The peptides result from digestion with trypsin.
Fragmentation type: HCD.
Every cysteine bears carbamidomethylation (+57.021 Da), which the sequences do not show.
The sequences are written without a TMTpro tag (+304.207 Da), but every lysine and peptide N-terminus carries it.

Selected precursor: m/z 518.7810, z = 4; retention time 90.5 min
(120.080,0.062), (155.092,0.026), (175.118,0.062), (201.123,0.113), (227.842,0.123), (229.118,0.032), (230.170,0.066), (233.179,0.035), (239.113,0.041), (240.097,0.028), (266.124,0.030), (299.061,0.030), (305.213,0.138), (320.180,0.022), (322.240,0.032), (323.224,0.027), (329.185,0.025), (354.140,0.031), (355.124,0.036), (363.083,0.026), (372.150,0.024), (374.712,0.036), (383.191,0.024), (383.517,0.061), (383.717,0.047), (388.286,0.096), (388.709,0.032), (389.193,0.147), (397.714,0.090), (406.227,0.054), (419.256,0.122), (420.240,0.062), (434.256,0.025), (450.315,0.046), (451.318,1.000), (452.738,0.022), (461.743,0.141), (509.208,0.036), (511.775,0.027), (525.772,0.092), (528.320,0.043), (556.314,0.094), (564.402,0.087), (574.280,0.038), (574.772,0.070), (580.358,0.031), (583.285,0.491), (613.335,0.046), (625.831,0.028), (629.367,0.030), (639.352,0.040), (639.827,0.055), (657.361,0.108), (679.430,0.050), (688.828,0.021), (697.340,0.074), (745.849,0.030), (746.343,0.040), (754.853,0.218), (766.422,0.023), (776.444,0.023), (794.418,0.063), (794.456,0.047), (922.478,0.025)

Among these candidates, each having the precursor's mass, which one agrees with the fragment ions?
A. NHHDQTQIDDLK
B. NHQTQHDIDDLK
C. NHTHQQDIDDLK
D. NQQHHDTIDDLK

Option C, NHTHQQDIDDLK. How many b and y ions does each candidate match? 11 for A, 12 for B, 18 for C and 10 for D.

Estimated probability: 0.99
Ions assigned:
- 451.318: y1
- 564.402: y2
- 679.430: y3
- 794.456: y4
- 419.256: b1
- 556.314: b2
- 657.361: b3
- 329.185: b3²⁺
- 794.418: b4
- 397.714: b4²⁺
- 922.478: b5
- 461.743: b5²⁺
- 525.772: b6²⁺
- 583.285: b7²⁺
- 389.193: b7³⁺
- 639.827: b8²⁺
- 697.340: b9²⁺
- 754.853: b10²⁺
- 776.444: y4-H2O
- 639.352: b3-H2O
- 320.180: b3-H2O²⁺
- 388.709: b4-H2O²⁺
- 452.738: b5-H2O²⁺
- 574.280: b7-H2O²⁺
- 574.772: b7-NH3²⁺
- 688.828: b9-NH3²⁺
- 745.849: b10-H2O²⁺
- 746.343: b10-NH3²⁺
- 528.320: a2
- 629.367: a3
- 766.422: a4
- 201.123: int DI-CO
- 229.118: int DI
- 239.113: int HT
- 266.124: int HQ
- 372.150: int QQD
- 509.208: int HQQD
- 305.213: whole tag